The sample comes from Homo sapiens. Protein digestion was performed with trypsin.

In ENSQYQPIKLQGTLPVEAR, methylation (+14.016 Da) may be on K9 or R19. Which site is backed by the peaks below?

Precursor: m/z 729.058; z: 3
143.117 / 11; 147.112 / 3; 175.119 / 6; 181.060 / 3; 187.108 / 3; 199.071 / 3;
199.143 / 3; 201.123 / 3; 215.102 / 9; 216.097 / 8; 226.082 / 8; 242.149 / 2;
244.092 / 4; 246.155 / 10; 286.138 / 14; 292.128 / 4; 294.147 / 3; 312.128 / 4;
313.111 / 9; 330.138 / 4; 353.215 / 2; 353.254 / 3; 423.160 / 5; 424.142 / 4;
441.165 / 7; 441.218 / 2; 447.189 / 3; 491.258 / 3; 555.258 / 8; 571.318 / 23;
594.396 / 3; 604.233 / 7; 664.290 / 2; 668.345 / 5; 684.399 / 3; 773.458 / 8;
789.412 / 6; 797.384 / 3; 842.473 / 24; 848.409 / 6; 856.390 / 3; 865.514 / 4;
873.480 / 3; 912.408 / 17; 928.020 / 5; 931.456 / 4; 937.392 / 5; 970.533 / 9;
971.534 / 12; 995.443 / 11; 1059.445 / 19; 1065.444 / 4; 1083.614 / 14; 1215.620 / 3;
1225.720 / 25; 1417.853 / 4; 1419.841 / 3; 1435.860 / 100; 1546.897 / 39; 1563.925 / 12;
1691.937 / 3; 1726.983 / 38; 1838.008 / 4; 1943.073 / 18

ENSQYQPIK(me)LQGTLPVEAR, modified at K9. On the basis of y5 at 571.318, y8 at 842.473 and y10 at 1083.614, the site that fits is K9, not R19.

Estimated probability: 0.90
Labelled peaks:
1435.860	y13
1546.897	y14-NH3
1726.983	y15
1225.720	y11
842.473	y8
571.318	y5
1083.614	y10
1563.925	y14
971.534	y17++
246.155	y2
970.533	y9
313.111	b3-H2O
226.082	b2-H2O
216.097	a2
773.458	y14-H2O++
604.233	b5-H2O
175.119	y1
928.020	y16++
1417.853	y13-H2O
292.128	int(QY)
330.138	int(NSQ)
1838.008	y16-NH3
244.092	b2
312.128	int(NSQ-H2O)
1215.620	b10
353.254	int(PIK(me))
684.399	y6
594.396	int(PIK(me)LQ)
242.149	int(LQ)